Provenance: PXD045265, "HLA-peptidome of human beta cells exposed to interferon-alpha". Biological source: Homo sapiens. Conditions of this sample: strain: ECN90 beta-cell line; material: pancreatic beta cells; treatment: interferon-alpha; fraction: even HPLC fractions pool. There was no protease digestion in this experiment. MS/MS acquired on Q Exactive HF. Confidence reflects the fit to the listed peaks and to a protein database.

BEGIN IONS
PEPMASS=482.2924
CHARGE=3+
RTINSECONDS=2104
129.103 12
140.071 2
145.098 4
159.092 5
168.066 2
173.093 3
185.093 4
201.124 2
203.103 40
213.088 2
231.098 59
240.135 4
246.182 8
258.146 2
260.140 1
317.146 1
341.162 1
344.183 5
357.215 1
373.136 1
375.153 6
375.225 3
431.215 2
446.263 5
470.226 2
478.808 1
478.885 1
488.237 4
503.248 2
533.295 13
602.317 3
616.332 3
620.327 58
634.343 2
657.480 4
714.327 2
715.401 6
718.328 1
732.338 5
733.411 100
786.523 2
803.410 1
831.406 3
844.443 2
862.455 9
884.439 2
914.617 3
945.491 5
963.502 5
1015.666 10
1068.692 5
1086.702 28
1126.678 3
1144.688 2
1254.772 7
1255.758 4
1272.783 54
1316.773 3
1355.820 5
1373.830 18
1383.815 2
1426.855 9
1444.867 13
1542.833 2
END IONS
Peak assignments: y1-H2O = 129.103; a2 = 145.098; Imm-W = 159.092; b2 = 173.093; b3-H2O = 341.162; y5 = 657.480; y6 = 786.523; y7 = 914.617; y8 = 1015.666; y9-H2O = 1068.692; y9 = 1086.702; y10-H2O = 1254.772; y10-NH3 = 1255.758; y10 = 1272.783; y11-H2O = 1355.820; y11 = 1373.830; precursor = 1444.867
Assignment: ATWATKELRKLK [confident]
PTMs: none
Molecular formula: C66H113N19O17
Organism: Homo sapiens
Measured neutral mass: 1443.855 Da
Likely co-fragmented peptide: TEISSAEKV, charge 2, m/z 482.25; its peaks: b2 = 231.098; y2 = 246.182; b3 = 344.183; y3 = 375.225; b4 = 431.215; y4 = 446.263; y5 = 533.295; y6 = 620.327; b7 = 718.328; y7 = 733.411; y8 = 862.455